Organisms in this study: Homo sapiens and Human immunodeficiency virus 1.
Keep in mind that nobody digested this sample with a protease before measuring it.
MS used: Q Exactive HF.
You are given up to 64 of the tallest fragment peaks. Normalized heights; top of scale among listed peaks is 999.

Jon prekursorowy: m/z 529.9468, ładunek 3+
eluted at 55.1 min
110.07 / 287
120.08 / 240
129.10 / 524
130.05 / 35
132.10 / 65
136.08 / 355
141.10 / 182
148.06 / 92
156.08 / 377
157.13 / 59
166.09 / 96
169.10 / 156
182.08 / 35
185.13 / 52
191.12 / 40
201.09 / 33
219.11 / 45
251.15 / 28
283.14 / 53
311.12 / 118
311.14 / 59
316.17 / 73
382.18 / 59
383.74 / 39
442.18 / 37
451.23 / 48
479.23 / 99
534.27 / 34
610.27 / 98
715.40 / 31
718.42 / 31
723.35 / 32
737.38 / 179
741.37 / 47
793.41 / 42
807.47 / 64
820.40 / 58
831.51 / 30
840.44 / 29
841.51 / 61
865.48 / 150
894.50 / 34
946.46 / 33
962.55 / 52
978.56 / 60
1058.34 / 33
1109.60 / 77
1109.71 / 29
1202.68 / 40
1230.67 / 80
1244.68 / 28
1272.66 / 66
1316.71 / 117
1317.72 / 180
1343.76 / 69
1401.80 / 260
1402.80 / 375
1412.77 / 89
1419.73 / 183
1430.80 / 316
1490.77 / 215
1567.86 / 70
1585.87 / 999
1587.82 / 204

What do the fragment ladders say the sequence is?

With a charge of 3+, the precursor at m/z 529.9468 amounts to 1586.819 Da as a neutral molecule.

Starting from water plus a proton (19.018), the y series reads from the C-terminus:
y1 148.06: +129.04 = E
y2 311.12: +163.06 = Y
y? 737.38: +426.26 = an unread stretch
y? 865.48: +128.10 = K
y? 978.56: +113.08 = L/I
y? 1109.60: +131.04 = M
y? 1272.66: +163.06 = Y
y? 1419.73: +147.07 = F
y? 1490.77: +71.04 = A
MH+ exceeds the last y ion by 97.06, corresponding to P

b-ion ladder, read starting at the N-terminus, from a single proton (1.007):
b2 169.10: +168.09 = a gap (could be A + P, in either order)
b3 316.17: +147.07 = F
b4 479.23: +163.06 = Y
b5 610.27: +131.04 = M
b6 723.35: +113.08 = L/I

So far the sequence reads PAFYMLK[426.26 Da]YE, with masses in place of the unread parts. Mass does not tell L from I, so L stands for either.

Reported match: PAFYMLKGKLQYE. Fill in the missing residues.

GKLQ weighs 426.259, for the gap of 426.26.
Whole peptide: calculated 1586.817 Da, measured 1586.819.

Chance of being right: 0.99
Assignments:
  120.08 imm F
  130.05 y1-H2O
  136.08 imm Y
  141.10 a2
  148.06 y1
  169.10 b2
  311.12 y2
  316.17 b3
  382.18 internal AFY
  442.18 internal FYM
  451.23 a4
  479.23 b4
  610.27 b5
  723.35 b6
  737.38 y6
  865.48 y7
  978.56 y8
  1109.60 y9
  1272.66 y10
  1419.73 y11
  1490.77 y12
  1587.82 p